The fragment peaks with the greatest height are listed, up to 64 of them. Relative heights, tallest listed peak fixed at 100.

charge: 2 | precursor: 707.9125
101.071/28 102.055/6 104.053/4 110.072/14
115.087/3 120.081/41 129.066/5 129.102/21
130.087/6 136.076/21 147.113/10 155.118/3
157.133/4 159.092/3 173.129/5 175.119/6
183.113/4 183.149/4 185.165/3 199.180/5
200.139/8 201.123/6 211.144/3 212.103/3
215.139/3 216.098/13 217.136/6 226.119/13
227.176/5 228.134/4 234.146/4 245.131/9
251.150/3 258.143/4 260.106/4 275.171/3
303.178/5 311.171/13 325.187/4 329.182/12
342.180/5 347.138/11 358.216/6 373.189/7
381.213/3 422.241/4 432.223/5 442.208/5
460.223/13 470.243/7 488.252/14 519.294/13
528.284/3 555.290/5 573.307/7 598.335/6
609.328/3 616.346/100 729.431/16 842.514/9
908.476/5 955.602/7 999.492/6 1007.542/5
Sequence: ISQMLILPPFQK 0.99
Mods: none | Error: +3.6 ppm | Share of listed intensity explained: 71% | Backbone bonds with an ion: 10 of 11 | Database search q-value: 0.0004 | Observed mass: 1413.810 Da
Peak identities: 147.113 is y1, 275.171 is y2, 422.241 is y3, 519.294 is y4, 616.346 is y5, 729.431 is y6, 842.514 is y7, 955.602 is y8, 201.123 is b2, 329.182 is b3, 460.223 is b4, 573.307 is b5, 129.102 is y1-H2O, 130.087 is y1-NH3, 258.143 is y2-NH3, 183.113 is b2-H2O, 311.171 is b3-H2O, 442.208 is b4-H2O, 173.129 is a2, 183.149 is int LP-CO, 199.180 is int LI-CO, 211.144 is int LP, 216.098 is int SQ, 217.136 is int ML-CO, 227.176 is int LI, 245.131 is int ML, 260.106 is int QM, 342.180 is int PPF, 347.138 is int SQM, 358.216 is int MLI, 373.189 is int QML, 470.243 is int PPFQ, 101.071 is immonium Q, 104.053 is immonium M, 120.081 is immonium F

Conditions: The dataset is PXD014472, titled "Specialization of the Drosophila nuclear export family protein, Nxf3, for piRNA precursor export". The origin of the sample is Drosophila melanogaster. Recorded for this sample: strain: w1118; material: ovary; genotype: wild type (control); time: 3-5 days old; treatment: Nxf3 immunoprecipitation; extract: anti-Nxf3 immunoprecipitate, on-bead trypsin digest. The digesting enzyme was trypsin. Fragment spectra were generated by HCD and measured on Q Exactive HF.